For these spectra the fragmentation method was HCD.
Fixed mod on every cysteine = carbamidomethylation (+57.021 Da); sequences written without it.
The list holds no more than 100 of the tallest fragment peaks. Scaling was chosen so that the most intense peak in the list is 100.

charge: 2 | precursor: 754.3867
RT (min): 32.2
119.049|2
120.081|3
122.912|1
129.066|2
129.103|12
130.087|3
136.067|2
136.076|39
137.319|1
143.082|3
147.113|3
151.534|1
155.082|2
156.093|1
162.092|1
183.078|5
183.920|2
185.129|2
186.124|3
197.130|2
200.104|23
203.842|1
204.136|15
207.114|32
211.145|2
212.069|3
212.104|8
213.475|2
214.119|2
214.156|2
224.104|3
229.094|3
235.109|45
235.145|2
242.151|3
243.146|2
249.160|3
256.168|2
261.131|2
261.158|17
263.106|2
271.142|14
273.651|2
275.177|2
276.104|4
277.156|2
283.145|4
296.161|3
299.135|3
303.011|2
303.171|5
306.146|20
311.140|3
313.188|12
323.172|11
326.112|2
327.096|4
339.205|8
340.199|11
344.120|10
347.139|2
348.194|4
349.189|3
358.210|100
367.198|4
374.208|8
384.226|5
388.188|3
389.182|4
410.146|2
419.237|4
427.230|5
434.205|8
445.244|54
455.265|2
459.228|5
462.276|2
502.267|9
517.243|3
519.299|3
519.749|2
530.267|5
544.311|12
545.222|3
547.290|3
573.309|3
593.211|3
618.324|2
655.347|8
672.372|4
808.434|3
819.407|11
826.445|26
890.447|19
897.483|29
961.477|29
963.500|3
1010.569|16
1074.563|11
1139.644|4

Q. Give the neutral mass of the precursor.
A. Computed: 1506.759 Da. Method: (m/z − 1.00728) × 2.

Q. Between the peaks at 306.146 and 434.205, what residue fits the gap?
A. Observed 128.059, residue mass 128.059, matched to glutamine (Q).

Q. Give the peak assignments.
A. y1 147.113 | y2 204.136 | y3 261.158 | y4 358.210 | y5 445.244 | y6 544.311 | y7 672.372 | y8 819.407 | y9 890.447 | y10 961.477 | y11 1074.563 | b2 235.109 | b3 306.146 | b4 434.205 | b5 547.290 | b6 618.324 | y1-H2O 129.103 | y1-NH3 130.087 | y2-H2O 186.124 | y3-H2O 243.146 | y4-H2O 340.199 | y5-H2O 427.230 | y7-NH3 655.347 | y9-CH4SO 826.445 | y10-CH4SO 897.483 | y11-CH4SO 1010.569 | b5-NH3 530.267 | a2 207.114 | a5 519.299 | internal-AA 143.082 | internal-PG 155.082 | internal-LA 185.129 | internal-AQ 200.104 | internal-PGG 212.104 | internal-QL-CO 214.156 | internal-QL 242.151 | internal-LAA 256.168 | internal-AAQ 271.142 | internal-M[+15.9949]Q 276.104 | internal-SPGG 299.135 | internal-AQL 313.188 | internal-AM[+15.9949]Q 347.139 | internal-AAQL 384.226 | imm. Y 136.076

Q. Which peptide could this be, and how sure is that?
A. {"YAAQLAAM[+15.9949]QVSPGGK": "99%"}

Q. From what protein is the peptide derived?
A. Transcription factor SOX-5 (SOX5, P35711), residues 342 to 356.